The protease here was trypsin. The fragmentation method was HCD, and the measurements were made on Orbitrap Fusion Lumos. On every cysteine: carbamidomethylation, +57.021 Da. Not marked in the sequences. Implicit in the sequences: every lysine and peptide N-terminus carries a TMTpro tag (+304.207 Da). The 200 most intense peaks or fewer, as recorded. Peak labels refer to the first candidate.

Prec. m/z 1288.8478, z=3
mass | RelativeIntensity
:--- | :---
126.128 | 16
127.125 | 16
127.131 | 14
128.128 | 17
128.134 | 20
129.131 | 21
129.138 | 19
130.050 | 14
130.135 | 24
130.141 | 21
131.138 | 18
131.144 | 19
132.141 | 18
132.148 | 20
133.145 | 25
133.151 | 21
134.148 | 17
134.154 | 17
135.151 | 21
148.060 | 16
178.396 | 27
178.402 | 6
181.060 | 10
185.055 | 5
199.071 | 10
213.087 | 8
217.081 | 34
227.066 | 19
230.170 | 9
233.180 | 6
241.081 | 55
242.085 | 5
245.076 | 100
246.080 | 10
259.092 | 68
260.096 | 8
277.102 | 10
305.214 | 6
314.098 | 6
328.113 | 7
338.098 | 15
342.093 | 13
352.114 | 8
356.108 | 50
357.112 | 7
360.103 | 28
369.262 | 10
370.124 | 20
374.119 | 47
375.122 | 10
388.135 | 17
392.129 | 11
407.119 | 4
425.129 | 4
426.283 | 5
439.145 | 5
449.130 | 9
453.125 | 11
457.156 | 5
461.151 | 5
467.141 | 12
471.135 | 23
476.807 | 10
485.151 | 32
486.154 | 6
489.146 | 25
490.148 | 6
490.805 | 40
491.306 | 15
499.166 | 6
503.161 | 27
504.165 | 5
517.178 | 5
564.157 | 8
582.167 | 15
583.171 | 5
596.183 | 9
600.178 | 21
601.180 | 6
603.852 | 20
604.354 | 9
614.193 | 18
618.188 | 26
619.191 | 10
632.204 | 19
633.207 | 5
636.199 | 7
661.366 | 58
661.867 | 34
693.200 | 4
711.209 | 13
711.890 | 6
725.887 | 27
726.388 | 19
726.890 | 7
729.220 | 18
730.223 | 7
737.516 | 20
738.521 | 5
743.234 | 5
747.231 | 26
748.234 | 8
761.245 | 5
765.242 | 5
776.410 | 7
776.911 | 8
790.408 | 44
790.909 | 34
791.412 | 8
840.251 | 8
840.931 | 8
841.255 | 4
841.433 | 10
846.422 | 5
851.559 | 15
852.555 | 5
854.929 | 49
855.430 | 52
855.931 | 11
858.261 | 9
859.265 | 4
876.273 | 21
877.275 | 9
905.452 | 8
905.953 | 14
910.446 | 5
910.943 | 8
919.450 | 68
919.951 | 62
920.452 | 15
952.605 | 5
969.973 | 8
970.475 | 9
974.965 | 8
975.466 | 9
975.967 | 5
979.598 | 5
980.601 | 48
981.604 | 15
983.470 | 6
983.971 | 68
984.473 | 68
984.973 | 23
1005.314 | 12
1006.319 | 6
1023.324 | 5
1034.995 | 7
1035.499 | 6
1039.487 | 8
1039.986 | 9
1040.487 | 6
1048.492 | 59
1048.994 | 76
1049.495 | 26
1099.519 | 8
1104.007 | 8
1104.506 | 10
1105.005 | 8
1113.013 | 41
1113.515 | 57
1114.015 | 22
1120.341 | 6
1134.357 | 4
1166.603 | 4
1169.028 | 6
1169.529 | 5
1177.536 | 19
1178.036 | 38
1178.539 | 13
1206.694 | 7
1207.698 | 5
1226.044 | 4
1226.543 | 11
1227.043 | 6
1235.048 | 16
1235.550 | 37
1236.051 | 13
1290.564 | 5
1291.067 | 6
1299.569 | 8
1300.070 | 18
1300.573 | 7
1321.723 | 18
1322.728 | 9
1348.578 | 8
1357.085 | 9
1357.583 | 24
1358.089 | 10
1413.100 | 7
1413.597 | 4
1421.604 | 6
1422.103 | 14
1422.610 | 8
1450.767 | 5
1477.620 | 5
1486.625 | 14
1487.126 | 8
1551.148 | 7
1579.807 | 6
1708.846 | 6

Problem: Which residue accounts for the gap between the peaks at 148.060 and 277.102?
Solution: Gap 129.042: glutamate (E), residue mass 129.043.

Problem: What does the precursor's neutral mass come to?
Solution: That works out to 3863.522 Da: (m/z − 1.00728) × 3.

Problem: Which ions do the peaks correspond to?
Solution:
148.06,y1
277.10,y2
392.13,y3
636.20,y5
765.24,y6
1023.32,y8
737.52,b1
369.26,b1^2
851.56,b2
426.28,b2^2
980.60,b3
490.81,b3^2
1206.69,b5
603.85,b5^2
1321.72,b6
661.37,b6^2
1450.77,b7
725.89,b7^2
1579.81,b8
790.41,b8^2
1708.85,b9
854.93,b9^2
919.45,b10^2
983.97,b11^2
1048.49,b12^2
1113.01,b13^2
1177.54,b14^2
1235.05,b15^2
1299.57,b16^2
1357.09,b17^2
1421.60,b18^2
130.05,y1-H2O
259.09,y2-H2O
374.12,y3-H2O
503.16,y4-H2O
618.19,y5-H2O
747.23,y6-H2O
876.27,y7-H2O
1005.31,y8-H2O
1134.36,y9-H2O
846.42,b9-NH3^2
910.45,b10-H2O^2
910.94,b10-NH3^2
974.97,b11-H2O^2
1039.49,b12-H2O^2
1104.01,b13-H2O^2
1169.03,b14-NH3^2
1226.04,b15-H2O^2
1226.54,b15-NH3^2
1290.56,b16-H2O^2
1348.58,b17-NH3^2
1413.10,b18-NH3^2
1477.62,b19-NH3^2
952.61,a3
217.08,ED-CO internal
227.07,ED-H2O internal
245.08,ED internal
342.09,DED-H2O internal
360.10,DED internal
370.12,EEE-H2O internal
388.14,EEE internal
489.15,EDED internal
517.18,EEEE internal
305.21,cleaved tag
126.13,tag reporter
127.13,tag reporter
127.13,tag reporter
128.13,tag reporter
128.13,tag reporter
129.13,tag reporter
129.14,tag reporter
130.14,tag reporter
130.14,tag reporter
131.14,tag reporter
131.14,tag reporter
132.14,tag reporter
132.15,tag reporter
133.15,tag reporter
133.15,tag reporter
134.15,tag reporter
134.15,tag reporter
135.15,tag reporter
246.08,ED internal+i
260.10,y2-H2O+i
375.12,y3-H2O+i
490.15,EDED internal+i
491.31,b3^2+i
504.17,y4-H2O+i
604.35,b5^2+i
619.19,y5-H2O+i
661.87,b6^2+i
726.39,b7^2+i
726.89,b7^2+2i
738.52,b1+i
748.23,y6-H2O+i
790.91,b8^2+i
791.41,b8^2+2i
852.56,b2+i
855.43,b9^2+i
855.93,b9^2+2i
877.28,y7-H2O+i
919.95,b10^2+i
920.45,b10^2+2i
975.47,b11-H2O^2+i
975.97,b11-H2O^2+2i
981.60,b3+i
984.47,b11^2+i
984.97,b11^2+2i
1006.32,y8-H2O+i
1039.99,b12-H2O^2+i
1040.49,b12-H2O^2+2i
1048.99,b12^2+i
1049.50,b12^2+2i
1104.51,b13-H2O^2+i
1105.01,b13-H2O^2+2i
1113.52,b13^2+i
1114.02,b13^2+2i
1169.53,b14-NH3^2+i
1178.04,b14^2+i
1178.54,b14^2+2i
1207.70,b5+i
1227.04,b15-NH3^2+i
1235.55,b15^2+i
1236.05,b15^2+2i
1291.07,b16-H2O^2+i
1300.07,b16^2+i
1300.57,b16^2+2i
1322.73,b6+i
1357.58,b17^2+i
1358.09,b17^2+2i
1413.60,b18-NH3^2+i
1422.10,b18^2+i
1422.61,b18^2+2i

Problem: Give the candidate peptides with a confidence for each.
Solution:
1. KNEPEDEEEEEEEEDEDEEEEDEDEE (prob. 99%)